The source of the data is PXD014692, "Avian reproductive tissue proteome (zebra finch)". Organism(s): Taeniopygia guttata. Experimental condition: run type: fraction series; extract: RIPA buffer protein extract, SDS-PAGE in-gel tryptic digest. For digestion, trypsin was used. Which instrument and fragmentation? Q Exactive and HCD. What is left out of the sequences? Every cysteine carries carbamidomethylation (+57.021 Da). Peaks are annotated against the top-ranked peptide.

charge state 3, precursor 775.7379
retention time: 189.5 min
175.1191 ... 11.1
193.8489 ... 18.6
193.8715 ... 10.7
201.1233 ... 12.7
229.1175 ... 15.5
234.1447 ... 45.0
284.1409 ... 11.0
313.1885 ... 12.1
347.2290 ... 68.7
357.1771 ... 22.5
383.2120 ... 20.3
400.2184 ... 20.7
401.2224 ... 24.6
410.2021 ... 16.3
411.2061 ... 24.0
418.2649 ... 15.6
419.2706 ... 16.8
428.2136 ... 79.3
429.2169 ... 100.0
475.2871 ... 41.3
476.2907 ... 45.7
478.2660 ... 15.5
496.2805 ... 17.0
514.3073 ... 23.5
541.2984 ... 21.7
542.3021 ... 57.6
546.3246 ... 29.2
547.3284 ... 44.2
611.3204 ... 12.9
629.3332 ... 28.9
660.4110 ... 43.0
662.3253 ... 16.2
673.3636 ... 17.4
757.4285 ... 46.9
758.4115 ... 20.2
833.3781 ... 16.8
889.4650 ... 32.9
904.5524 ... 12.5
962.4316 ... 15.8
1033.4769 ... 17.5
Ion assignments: 542.3021 = y5-NH3, 1033.4769 = y10, 673.3636 = y7, 496.2805 = b5, 833.3781 = y8, 962.4316 = y9, 478.2660 = b5-H2O, 175.1191 = y1
Best hit: [Gln->pyro-Glu]-QLITGLWGKVNVAECGGEALAR (highly likely, 90%)
PTMs: cyclisation to pyroglutamate on the N-terminus
Elemental formula: C102H165N29O31S
Monoisotopic mass: 2324.1947 Da
Explained intensity: 15%
Observed mass: 2324.192 Da
Residues whose order the peaks leave open: Q1-G5, L6-V12, G16-A21